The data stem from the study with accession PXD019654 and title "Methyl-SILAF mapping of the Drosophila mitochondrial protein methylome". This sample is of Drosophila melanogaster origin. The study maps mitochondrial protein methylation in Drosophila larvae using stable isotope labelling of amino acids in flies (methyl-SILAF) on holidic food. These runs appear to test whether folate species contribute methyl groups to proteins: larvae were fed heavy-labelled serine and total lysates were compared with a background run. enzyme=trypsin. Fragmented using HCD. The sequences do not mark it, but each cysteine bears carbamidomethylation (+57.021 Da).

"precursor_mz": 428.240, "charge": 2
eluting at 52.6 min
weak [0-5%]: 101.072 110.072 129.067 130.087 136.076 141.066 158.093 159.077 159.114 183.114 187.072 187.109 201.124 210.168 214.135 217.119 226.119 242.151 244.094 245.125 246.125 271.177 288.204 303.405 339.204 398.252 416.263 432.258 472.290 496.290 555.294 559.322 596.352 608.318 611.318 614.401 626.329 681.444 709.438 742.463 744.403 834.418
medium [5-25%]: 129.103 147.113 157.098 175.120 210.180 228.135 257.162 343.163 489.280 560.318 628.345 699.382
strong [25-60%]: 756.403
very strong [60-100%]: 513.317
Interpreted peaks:
- 101.072: Imm-Q
- 129.067: internal GA
- 129.103: a2+
- 157.098: b2+
- 158.093: y1-NH3+
- 159.077: internal AD-CO
- 175.120: y1+
- 187.072: internal AD
- 226.119: internal PQ
- 228.135: b3+
- 242.151: internal QL
- 244.094: internal GAD
- 257.162: y4++
- 271.177: y2-NH3+
- 288.204: y2+
- 339.204: internal PQL
- 343.163: b4+
- 398.252: y3-H2O+
- 416.263: y3+
- 496.290: y4-NH3+
- 513.317: y4+
- 611.318: y5-NH3+
- 628.345: y5+
- 699.382: y6+
- 756.403: y7+
Suggested sequence: VGADPQLR
Confidence in the match: 0.99
Alternative assignments: none found
Chemical formula: C36H62N12O12 | Theoretical neutral mass: 854.4610 Da | Bond coverage: 7 of 7 | From protein: Single-stranded DNA-binding protein, mitochondrial (mtSSB, P54622) | Protein positions: 47-54 | Measured neutral mass: 854.465 Da
Another precursor seems to contribute: NKTPNAVAGAVSR, 3+, precursor 428.91. Ions: y4+ 432.258, y5+ 489.280, b5+ 555.294, y6+ 560.318, b6+ 626.329